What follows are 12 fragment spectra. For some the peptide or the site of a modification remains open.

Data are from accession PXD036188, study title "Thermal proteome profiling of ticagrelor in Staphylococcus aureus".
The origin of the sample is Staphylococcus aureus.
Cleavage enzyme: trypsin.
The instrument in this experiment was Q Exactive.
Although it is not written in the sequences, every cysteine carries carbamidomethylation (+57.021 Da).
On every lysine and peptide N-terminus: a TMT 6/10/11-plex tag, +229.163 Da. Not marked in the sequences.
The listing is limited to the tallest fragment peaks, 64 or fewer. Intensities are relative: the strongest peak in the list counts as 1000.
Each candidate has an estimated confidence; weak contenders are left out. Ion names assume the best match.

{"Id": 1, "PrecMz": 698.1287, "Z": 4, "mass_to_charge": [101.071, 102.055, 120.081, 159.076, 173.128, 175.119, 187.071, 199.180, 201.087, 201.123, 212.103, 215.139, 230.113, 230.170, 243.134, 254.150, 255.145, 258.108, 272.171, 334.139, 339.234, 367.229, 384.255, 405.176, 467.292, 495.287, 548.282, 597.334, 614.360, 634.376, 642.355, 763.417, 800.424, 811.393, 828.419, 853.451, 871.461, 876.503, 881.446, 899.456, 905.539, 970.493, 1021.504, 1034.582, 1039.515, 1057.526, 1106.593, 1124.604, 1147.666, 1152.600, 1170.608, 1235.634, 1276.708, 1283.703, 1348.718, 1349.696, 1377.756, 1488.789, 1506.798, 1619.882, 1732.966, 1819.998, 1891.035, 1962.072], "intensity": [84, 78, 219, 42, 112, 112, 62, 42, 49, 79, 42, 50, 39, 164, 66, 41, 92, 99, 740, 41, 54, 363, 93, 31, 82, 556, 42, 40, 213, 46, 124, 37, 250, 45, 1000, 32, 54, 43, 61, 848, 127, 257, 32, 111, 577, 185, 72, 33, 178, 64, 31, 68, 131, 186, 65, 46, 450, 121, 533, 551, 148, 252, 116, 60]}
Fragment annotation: 101.071: imm(Q), 102.055: imm(E), 120.081: imm(F), 159.076: internal AS, 173.128: internal SL-CO, 175.119: y1, 187.071: internal GE, 201.087: internal EA, 201.123: internal SL, 212.103: internal AAS-H2O, 215.139: internal LE-CO, 230.113: internal AAS, 230.170: intact tag, 243.134: internal LE, 255.145: y2-NH3, 258.108: internal GEA, 272.171: y2, 334.139: internal FGE, 339.234: a1, 367.229: b1, 405.176: internal FGEA, 467.292: a2, 495.287: b2, 548.282: y4, 614.360: a3, 634.376: internal EKF, 642.355: b3, 763.417: internal EKFE, 800.424: a5, 811.393: b5-NH3, 828.419: b5, 871.461: a6, 881.446: b6-H2O, 899.456: b6, 905.539: y5, 970.493: b7, 1034.582: y6, 1039.515: b8-H2O, 1057.526: b8, 1147.666: y7, 1152.600: b9-H2O, 1170.608: b9, 1276.708: y8, 1283.703: b10, 1377.756: y9, 1488.789: y10-H2O, 1506.798: y10, 1619.882: y11, 1732.966: y12, 1819.998: y13, 1891.035: y14, 1962.072: y15
Call: HQFGEAASLLETEIEKFEPR, 0.99
PTMs: only the fixed ones | Monoisotopic mass: 2788.4801 Da | Intensity explained: 94% | Protein match: Septation ring formation regulator EzrA (ezrA, P64002)

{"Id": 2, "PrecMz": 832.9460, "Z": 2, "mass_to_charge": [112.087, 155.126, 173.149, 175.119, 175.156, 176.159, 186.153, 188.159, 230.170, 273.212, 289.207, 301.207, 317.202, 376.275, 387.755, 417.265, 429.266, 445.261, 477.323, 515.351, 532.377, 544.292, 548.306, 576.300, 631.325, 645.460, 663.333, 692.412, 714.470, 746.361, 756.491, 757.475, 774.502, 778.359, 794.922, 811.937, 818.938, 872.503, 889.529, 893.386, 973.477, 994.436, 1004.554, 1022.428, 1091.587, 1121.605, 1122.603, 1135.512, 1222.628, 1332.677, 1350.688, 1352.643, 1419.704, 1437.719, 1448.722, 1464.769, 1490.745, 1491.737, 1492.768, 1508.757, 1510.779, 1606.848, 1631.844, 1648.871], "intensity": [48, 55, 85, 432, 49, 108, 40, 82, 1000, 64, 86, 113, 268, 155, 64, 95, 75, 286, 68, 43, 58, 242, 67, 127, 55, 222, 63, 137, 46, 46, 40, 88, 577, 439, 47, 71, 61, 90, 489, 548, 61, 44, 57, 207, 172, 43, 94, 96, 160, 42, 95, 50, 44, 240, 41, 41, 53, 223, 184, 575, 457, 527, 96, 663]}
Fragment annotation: 230.170: intact tag, 273.212: a1, 301.207: b1, 376.275: y1, 429.266: b2, 477.323: y2, 544.292: b3, 631.325: b4, 692.412: y4, 973.477: b7, 1121.605: y8
Call: AQDSLNDNTTK, 0.90
PTMs: only the fixed ones | Monoisotopic mass: 1663.8783 Da | Intensity explained: 18%

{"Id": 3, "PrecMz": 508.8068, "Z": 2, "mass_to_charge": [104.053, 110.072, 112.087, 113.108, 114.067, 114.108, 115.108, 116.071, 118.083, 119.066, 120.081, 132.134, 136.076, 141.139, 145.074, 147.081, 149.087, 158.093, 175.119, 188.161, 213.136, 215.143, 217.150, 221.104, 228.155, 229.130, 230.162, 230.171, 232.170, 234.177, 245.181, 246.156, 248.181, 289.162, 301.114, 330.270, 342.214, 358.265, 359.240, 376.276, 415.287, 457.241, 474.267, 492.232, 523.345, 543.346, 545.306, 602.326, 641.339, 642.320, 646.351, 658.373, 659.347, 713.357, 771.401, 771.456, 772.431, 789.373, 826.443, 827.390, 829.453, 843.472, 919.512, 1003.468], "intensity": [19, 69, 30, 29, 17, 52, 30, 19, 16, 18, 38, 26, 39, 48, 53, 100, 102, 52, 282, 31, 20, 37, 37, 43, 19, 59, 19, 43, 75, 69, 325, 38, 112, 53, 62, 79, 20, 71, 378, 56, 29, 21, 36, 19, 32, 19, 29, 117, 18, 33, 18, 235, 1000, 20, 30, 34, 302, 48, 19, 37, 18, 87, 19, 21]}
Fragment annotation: 112.087: imm(R-NH3), 158.093: y1-NH3, 175.119: y1, 229.130: y2-NH3, 230.171: intact tag, 246.156: y2, 342.214: y3-NH3, 359.240: y3, 543.346: a3, 658.373: b4, 771.456: b5
Call: LNNSLAR, 0.80

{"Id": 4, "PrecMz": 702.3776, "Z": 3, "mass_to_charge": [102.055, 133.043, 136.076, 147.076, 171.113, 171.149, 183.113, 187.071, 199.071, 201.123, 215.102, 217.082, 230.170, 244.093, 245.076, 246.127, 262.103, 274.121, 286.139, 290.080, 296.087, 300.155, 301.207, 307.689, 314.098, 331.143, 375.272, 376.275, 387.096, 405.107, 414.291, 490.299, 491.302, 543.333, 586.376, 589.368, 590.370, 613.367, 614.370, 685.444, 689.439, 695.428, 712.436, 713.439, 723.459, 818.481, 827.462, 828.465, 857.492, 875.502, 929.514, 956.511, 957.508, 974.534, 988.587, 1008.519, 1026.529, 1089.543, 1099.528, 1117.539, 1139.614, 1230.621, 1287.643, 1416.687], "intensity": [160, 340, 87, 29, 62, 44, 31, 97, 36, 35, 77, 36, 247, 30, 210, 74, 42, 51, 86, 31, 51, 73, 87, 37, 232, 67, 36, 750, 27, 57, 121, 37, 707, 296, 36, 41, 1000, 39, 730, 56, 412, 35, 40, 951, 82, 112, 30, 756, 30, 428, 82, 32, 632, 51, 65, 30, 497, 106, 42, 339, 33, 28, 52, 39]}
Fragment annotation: 102.055: imm(E), 133.043: imm(C(cam)), 171.113: internal AV, 187.071: internal GE, 215.102: internal VD, 217.082: internal DE-CO, 230.170: intact tag, 245.076: internal DE, 246.127: internal CL-CO, 274.121: internal CL, 286.139: internal AVD, 290.080: internal EC, 300.155: internal EAV, 301.207: b1, 331.143: internal CLG, 376.275: y1, 387.096: internal DEC-H2O, 405.107: internal DEC, 414.291: b2, 491.302: y2, 543.333: b3, 586.376: a4, 590.370: y3, 614.370: b4, 685.444: a5, 689.439: y4, 695.428: b5-H2O, 713.439: b5, 818.481: y5, 828.465: b6, 857.492: y6-H2O, 875.502: y6, 929.514: a7, 957.508: b7, 988.587: y7, 1089.543: a8, 1099.528: b8-H2O, 1117.539: b8, 1230.621: b9, 1287.643: b10, 1416.687: b11
Call: AIEAVDECLGEVVDK, 0.99
PTMs: only the fixed ones | Monoisotopic mass: 2104.1128 Da | Intensity explained: 86% | Protein match: 2,3-bisphosphoglycerate-independent phosphoglycerate mutase (gpmI, P64269)

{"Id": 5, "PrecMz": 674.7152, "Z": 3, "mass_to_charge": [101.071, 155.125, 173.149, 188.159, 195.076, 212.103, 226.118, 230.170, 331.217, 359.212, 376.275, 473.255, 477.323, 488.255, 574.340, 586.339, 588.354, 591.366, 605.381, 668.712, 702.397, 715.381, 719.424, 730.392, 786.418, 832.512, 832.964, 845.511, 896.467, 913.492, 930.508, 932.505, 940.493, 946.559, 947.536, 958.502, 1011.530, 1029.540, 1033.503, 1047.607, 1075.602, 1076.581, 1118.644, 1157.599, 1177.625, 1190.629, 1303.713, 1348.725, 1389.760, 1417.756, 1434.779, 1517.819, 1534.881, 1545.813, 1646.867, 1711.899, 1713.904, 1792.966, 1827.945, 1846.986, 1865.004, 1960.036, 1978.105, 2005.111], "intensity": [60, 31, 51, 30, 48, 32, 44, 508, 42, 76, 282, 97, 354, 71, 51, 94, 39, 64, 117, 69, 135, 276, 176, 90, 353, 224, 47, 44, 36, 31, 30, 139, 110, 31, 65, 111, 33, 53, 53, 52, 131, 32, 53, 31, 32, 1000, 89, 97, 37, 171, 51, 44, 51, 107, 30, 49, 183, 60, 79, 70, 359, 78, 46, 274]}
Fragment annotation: 101.071: imm(Q), 230.170: intact tag, 331.217: a1, 359.212: b1, 376.275: y1, 477.323: y2, 488.255: b2, 588.354: y3-NH3, 605.381: y3, 668.712: precursor-H2O³⁺, 702.397: y4-NH3, 719.424: y4, 832.512: y5, 845.511: b3, 930.508: y6-NH3, 946.559: b4, 947.536: y6, 1047.607: a5, 1075.602: b5, 1076.581: y7, 1177.625: y8, 1190.629: b6, 1303.713: b7, 1389.760: a8, 1417.756: b8, 1517.819: a9, 1534.881: y9, 1545.813: b9, 1646.867: b10
Call: EEKTEDINQTK, 0.99
PTMs: only the fixed ones | Monoisotopic mass: 2021.1249 Da | Intensity explained: 55%

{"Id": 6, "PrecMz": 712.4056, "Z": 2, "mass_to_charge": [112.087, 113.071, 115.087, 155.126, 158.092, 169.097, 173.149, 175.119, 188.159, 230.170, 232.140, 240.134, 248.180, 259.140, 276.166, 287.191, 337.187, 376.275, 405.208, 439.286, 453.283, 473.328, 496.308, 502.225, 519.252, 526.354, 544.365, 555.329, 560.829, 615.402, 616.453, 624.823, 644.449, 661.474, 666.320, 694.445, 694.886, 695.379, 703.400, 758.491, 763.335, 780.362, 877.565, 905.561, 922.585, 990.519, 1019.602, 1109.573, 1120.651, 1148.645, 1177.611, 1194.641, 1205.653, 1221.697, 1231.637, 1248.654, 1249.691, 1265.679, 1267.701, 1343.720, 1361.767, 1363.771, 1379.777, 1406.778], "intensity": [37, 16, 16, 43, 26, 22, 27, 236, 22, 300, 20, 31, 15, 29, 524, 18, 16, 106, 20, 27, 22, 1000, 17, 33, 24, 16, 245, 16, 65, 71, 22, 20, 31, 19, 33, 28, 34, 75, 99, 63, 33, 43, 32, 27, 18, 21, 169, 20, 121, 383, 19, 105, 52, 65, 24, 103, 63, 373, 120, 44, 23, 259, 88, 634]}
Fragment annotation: 112.087: imm(R-NH3), 158.092: y1-NH3, 175.119: y1, 230.170: intact tag, 259.140: y2-NH3, 276.166: y2, 287.191: b1, 405.208: y3, 453.283: b4²⁺, 502.225: y4-NH3, 519.252: y4, 616.453: a2, 644.449: b2, 666.320: y5, 703.400: precursor-H2O²⁺, 758.491: b3, 763.335: y6-NH3, 780.362: y6, 877.565: a4, 905.561: b4, 1019.602: b5, 1120.651: a6, 1148.645: b6, 1221.697: a7, 1249.691: b7
Call: GKNFNETR, 0.99
PTMs: only the fixed ones | Monoisotopic mass: 1422.7985 Da | Intensity explained: 39% | Protein match: L-threonine dehydratase catabolic TdcB (tdcB, Q99U50)

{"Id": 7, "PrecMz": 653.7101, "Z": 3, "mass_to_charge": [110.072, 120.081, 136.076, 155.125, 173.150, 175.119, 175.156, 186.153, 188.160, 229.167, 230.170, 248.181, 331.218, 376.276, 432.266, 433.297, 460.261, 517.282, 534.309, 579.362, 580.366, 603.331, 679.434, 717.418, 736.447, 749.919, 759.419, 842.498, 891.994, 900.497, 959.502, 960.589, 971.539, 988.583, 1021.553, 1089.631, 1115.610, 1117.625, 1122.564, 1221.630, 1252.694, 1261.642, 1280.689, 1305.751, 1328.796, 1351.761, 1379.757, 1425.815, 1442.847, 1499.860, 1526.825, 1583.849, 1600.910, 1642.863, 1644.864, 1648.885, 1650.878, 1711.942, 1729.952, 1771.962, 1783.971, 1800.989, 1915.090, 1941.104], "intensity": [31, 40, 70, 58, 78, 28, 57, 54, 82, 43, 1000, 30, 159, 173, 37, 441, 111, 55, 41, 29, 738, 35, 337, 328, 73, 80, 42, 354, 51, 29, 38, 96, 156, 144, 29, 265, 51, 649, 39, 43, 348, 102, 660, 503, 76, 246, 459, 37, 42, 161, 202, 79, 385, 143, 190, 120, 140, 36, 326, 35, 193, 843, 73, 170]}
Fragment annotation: 120.081: imm(F), 136.076: imm(Y), 230.170: intact tag, 331.218: a1, 376.276: y1, 432.266: a2, 433.297: y2, 460.261: b2, 517.282: b3, 534.309: y10³⁺, 580.366: y3, 679.434: y4, 842.498: y5, 960.589: a5, 971.539: y6, 988.583: b5, 1089.631: a6, 1117.625: b6, 1252.694: a7, 1280.689: b7, 1328.796: y7, 1351.761: a8, 1379.757: b8, 1425.815: y8-NH3, 1442.847: y8, 1499.860: y9, 1526.825: b9, 1583.849: b10, 1600.910: y10
Call: ETGNKEYVFGK, 0.99
PTMs: only the fixed ones | Monoisotopic mass: 1958.1082 Da | Intensity explained: 64%

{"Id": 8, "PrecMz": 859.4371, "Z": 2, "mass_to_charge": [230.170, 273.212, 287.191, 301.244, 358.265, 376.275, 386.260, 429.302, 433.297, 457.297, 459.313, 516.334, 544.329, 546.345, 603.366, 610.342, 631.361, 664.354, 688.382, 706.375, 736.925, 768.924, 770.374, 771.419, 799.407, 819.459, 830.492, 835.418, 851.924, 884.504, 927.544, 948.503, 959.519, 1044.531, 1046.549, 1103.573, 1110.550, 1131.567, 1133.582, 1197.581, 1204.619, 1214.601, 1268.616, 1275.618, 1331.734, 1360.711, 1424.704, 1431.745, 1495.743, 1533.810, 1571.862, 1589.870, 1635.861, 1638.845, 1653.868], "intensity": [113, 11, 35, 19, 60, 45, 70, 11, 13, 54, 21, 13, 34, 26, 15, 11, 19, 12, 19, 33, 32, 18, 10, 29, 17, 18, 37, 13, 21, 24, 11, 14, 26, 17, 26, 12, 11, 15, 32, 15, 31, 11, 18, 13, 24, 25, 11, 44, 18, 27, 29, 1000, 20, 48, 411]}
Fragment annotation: 230.170: intact tag, 287.191: b1, 358.265: a2, 376.275: y1, 386.260: b2, 429.302: a3, 457.297: b3, 459.313: y2-CH4SO, 516.334: a4, 544.329: b4, 546.345: y3-CH4SO, 603.366: a5, 610.342: y3, 631.361: b5, 688.382: b6, 706.375: y4-CH4SO, 770.374: y4, 771.419: b7-CH4SO, 819.459: y5-CH4SO, 835.418: b7, 884.504: b8-CH4SO, 948.503: b8, 1044.531: b9-CH4SO, 1110.550: y8-CH4SO, 1131.567: b10-CH4SO, 1197.581: y9-CH4SO, 1268.616: y10-CH4SO
Call: GVASSGM[Oxidation]ICSM[Oxidation]K, 0.90
PTMs: oxidation on M7 and oxidation on M11 | Monoisotopic mass: 1716.8614 Da | Intensity explained: 28%

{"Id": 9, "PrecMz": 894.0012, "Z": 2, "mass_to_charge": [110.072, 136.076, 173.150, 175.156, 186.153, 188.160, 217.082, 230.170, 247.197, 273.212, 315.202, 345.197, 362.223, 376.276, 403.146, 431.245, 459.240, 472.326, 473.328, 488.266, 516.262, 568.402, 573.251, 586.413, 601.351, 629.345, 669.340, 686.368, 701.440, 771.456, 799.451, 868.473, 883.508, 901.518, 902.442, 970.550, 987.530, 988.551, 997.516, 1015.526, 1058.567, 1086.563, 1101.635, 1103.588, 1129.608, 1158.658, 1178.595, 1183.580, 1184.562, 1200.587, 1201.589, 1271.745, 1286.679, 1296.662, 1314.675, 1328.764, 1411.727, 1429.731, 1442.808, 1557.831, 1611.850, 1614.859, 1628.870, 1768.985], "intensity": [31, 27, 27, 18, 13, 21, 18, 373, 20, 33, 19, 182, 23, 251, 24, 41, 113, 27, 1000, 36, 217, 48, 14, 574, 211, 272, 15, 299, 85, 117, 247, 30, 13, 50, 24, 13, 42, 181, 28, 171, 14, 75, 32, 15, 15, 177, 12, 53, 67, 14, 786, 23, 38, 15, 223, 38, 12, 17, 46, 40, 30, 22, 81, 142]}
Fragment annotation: 217.082: internal SE, 230.170: intact tag, 345.197: b1, 376.276: y1, 403.146: internal SEAD, 431.245: a2, 459.240: b2, 473.328: y2, 488.266: a3, 516.262: b3, 568.402: y3-H2O, 586.413: y3, 601.351: a4, 629.345: b4, 669.340: b5-NH3, 686.368: b5, 701.440: y4, 771.456: a6, 799.451: b6, 868.473: b7-H2O, 883.508: y6-H2O, 901.518: y6, 987.530: a8, 988.551: y7, 997.516: b8-H2O, 1015.526: b8, 1058.567: a9, 1086.563: b9, 1101.635: y8, 1158.658: y9, 1183.580: b10-H2O, 1184.562: b10-NH3, 1201.589: b10, 1271.745: y10, 1286.679: a11, 1296.662: b11-H2O, 1314.675: b11, 1328.764: y11, 1411.727: b12, 1442.808: y12
Call: DNGIGISEADLPK, 0.99
PTMs: only the fixed ones | Monoisotopic mass: 1785.9878 Da | Intensity explained: 90%

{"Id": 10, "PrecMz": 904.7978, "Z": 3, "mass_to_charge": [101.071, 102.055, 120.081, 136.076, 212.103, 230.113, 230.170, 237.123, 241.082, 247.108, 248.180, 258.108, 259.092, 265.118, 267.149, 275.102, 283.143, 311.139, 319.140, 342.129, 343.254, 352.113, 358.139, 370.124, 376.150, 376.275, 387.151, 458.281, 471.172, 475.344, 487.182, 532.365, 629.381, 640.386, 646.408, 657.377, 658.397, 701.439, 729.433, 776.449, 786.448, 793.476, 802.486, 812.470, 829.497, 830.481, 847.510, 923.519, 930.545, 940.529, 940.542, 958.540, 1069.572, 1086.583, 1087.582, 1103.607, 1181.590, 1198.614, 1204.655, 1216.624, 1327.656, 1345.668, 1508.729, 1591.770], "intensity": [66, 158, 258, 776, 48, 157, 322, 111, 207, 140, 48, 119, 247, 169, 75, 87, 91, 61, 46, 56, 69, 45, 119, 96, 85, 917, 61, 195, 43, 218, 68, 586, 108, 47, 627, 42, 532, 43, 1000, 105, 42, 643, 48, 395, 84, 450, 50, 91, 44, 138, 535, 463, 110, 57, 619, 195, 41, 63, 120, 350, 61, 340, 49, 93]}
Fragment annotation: 101.071: imm(Q), 102.055: imm(E), 120.081: imm(F), 136.076: imm(Y), 212.103: internal TQ-H2O, 230.113: internal TQ, 230.170: intact tag, 237.123: internal YT-CO, 241.082: internal EE-H2O, 247.108: internal YT-H2O, 258.108: internal QE, 259.092: internal EE, 265.118: internal YT, 283.143: internal YF-CO, 311.139: internal YF, 319.140: internal FNG, 343.254: b1, 376.275: y1, 387.151: internal QEE, 458.281: b2, 475.344: y2, 532.365: y3, 629.381: y4-NH3, 640.386: b4-H2O, 646.408: y4, 658.397: b4, 701.439: a5, 729.433: b5, 776.449: y5-NH3, 793.476: y5, 802.486: a6, 812.470: b6-H2O, 830.481: b6, 923.519: y6-NH3, 930.545: a7, 940.529: b7-H2O, 940.542: y6, 958.540: b7, 1069.572: b8-H2O, 1086.583: y7-NH3, 1087.582: b8, 1103.607: y7, 1198.614: b9-H2O, 1204.655: y8, 1216.624: b9, 1327.656: b10-H2O, 1345.668: b10, 1508.729: b11, 1591.770: b12-H2O
Call: IDSLATQEEEYTYFFNGVK, 0.99
PTMs: only the fixed ones | Monoisotopic mass: 2711.3736 Da | Intensity explained: 93%

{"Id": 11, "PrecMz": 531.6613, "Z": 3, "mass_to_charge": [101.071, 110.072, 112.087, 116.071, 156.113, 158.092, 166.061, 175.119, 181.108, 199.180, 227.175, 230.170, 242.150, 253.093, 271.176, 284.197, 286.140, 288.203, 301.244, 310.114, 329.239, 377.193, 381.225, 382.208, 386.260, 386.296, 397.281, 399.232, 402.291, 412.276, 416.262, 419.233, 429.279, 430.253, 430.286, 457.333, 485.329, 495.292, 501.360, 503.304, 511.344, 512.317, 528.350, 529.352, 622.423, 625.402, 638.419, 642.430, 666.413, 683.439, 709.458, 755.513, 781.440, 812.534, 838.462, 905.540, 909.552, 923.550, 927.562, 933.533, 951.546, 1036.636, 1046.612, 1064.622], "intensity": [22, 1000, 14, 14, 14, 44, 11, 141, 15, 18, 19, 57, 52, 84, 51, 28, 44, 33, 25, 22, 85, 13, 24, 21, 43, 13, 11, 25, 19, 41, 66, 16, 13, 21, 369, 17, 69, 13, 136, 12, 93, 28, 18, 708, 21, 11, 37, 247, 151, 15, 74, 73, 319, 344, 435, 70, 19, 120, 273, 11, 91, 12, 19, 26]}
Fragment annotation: 101.071: imm(Q), 110.072: imm(H), 112.087: imm(R-NH3), 158.092: y1-NH3, 175.119: y1, 199.180: internal LI-CO, 227.175: internal LI, 230.170: intact tag, 242.150: internal LQ, 253.093: internal HD, 271.176: y2-NH3, 284.197: internal GLI, 286.140: internal DGL, 288.203: y2, 301.244: a1, 310.114: internal HDG, 329.239: b1, 397.281: internal GLIL, 399.232: y3-NH3, 402.291: a2, 412.276: b2-H2O, 416.262: y3, 430.286: b2, 501.360: a3, 511.344: b3-H2O, 512.317: y4-NH3, 529.352: b3, 625.402: y5-NH3, 638.419: a4, 642.430: y5, 666.413: b4, 755.513: y6, 781.440: b5, 812.534: y7, 838.462: b6, 909.552: y8-H2O, 923.550: a7, 927.562: y8, 933.533: b7-H2O, 951.546: b7, 1036.636: a8, 1046.612: b8-H2O, 1064.622: b8
Call: VTVHDGLILQIR, 0.99
PTMs: only the fixed ones | Monoisotopic mass: 1591.9613 Da | Intensity explained: 91% | Protein match: Thiamin pyrophosphokinase (thiN_1, A0A1D4QMZ4)

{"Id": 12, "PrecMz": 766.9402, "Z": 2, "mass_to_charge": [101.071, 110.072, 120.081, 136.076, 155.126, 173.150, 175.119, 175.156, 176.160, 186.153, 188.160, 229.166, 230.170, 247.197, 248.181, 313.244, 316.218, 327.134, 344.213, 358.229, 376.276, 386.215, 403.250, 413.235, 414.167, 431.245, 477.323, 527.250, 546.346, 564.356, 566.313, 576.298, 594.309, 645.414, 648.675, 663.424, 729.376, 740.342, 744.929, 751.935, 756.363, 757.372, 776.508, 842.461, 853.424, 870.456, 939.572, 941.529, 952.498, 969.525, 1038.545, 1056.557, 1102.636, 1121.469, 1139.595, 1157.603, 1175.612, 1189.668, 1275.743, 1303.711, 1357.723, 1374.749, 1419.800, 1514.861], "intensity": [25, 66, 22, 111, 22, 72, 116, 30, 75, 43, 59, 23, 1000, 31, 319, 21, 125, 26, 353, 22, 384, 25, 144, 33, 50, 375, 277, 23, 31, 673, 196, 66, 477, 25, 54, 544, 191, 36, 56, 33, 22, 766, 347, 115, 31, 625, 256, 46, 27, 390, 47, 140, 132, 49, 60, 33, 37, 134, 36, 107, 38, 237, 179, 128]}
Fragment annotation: 136.076: imm(Y), 230.170: intact tag, 316.218: a1, 327.134: internal YY, 344.213: b1, 376.276: y1, 403.250: a2, 413.235: b2-H2O, 414.167: internal SYY, 431.245: b2, 477.323: y2, 527.250: internal SYYI, 546.346: y3-H2O, 564.356: y3, 566.313: a3, 576.298: b3-H2O, 594.309: b3, 645.414: y4-H2O, 663.424: y4, 729.376: a4, 740.342: b4-NH3, 757.372: b4, 776.508: y5, 842.461: a5, 853.424: b5-NH3, 870.456: b5, 939.572: y6, 941.529: a6, 952.498: b6-NH3, 969.525: b6, 1038.545: b7-H2O, 1056.557: b7, 1102.636: y7, 1139.595: b8-H2O, 1157.603: b8, 1189.668: y8
Call: NSYYIVSTK, 0.99
PTMs: only the fixed ones | Monoisotopic mass: 1531.8652 Da | Intensity explained: 81%